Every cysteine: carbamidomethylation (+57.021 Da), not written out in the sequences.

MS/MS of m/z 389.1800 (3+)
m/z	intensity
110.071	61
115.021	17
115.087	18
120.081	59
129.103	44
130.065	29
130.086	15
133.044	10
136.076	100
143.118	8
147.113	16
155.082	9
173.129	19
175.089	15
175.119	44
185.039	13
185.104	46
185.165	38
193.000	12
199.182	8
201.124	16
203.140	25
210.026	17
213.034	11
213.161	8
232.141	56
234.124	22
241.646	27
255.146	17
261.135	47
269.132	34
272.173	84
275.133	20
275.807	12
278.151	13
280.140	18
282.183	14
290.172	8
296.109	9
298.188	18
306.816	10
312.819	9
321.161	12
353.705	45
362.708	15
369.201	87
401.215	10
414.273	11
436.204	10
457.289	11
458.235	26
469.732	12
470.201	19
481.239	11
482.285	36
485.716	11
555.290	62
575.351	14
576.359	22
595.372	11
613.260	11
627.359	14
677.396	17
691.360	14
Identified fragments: [(120.081, "imm F"), (129.103, "y(1)-H2O"), (130.086, "y(1)-NH3"), (133.044, "imm C(cam)"), (136.076, "imm Y"), (147.113, "y(1)"), (436.204, "b(3)"), (470.201, "y(3)")]
Putative IDs:
* KFCPYCYK - favoured
Measured neutral mass: 1164.518 Da

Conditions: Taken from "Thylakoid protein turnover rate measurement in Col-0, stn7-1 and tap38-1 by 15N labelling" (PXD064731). Taxon: Arabidopsis thaliana. Experimental condition: strain: Col-0; genotype: wild type; treatment: 15N metabolic labelling. Digestion protease: trypsin. Peptides were fragmented with HCD and the spectra were recorded on Orbitrap Exploris 240.